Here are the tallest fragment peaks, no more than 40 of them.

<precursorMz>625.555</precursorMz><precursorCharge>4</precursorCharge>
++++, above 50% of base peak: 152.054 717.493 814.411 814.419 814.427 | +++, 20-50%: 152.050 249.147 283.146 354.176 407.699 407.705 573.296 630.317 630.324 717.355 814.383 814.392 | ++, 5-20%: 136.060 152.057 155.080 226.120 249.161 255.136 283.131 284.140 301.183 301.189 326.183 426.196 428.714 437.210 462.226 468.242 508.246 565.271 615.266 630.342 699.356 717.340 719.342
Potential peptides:
1. LYQGGAGAGGM[Oxidation]PGGAPGAGAAPSGGSGAGPK (tentative)
Neutral mass: 2498.191 Da
Identified fragments: y(10) = 814.41 | y(10)^2 = 407.71 | b(10)-18 = 814.38 | PGAGA internal = 354.18 | y(7) = 573.30 | y(8) = 630.32 | y(9) = 717.36 | GAP internal = 226.12 | a(2) = 249.16 | y(3) = 301.19 | b(4) = 462.23

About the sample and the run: The sample under study is from Chlamydomonas reinhardtii. The digesting enzyme was trypsin. Analysis was carried out on TripleTOF 5600.